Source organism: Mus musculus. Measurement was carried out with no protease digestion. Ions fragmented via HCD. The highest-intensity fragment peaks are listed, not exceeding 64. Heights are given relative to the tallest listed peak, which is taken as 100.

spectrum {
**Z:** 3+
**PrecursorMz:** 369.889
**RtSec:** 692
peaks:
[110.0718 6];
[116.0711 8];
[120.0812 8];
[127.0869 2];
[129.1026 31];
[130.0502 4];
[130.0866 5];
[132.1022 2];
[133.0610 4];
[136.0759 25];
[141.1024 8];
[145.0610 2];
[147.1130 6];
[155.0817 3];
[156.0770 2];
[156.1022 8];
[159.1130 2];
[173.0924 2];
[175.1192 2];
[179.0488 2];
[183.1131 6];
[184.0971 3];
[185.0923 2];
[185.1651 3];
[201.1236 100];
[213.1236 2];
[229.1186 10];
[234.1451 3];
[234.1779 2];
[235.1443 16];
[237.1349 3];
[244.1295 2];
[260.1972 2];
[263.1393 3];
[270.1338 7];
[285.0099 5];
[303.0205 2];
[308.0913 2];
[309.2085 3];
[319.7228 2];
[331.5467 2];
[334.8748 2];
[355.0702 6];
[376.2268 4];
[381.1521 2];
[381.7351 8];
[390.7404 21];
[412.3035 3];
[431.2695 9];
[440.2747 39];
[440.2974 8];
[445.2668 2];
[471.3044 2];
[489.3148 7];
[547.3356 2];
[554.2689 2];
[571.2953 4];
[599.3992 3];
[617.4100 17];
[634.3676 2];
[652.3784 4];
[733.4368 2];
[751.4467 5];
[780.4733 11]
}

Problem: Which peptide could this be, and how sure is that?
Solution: DIVYKRVSK (confidence 99%)

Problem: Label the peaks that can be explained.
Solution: 129.10 = y1-H2O, 130.09 = y1-NH3, 136.08 = imm Y, 147.11 = y1, 201.12 = a2, 229.12 = b2, 234.15 = y2, 235.14 = internal VY-CO, 263.14 = internal VY, 309.21 = y5(2+), 331.55 = y8(3+), 381.74 = y6-H2O(2+), 390.74 = y6(2+), 431.27 = y7-H2O(2+), 440.27 = y7(2+), 471.30 = y4-H2O, 489.31 = y4, 547.34 = internal VYKR, 599.40 = y5-H2O, 617.41 = y5, 780.47 = y6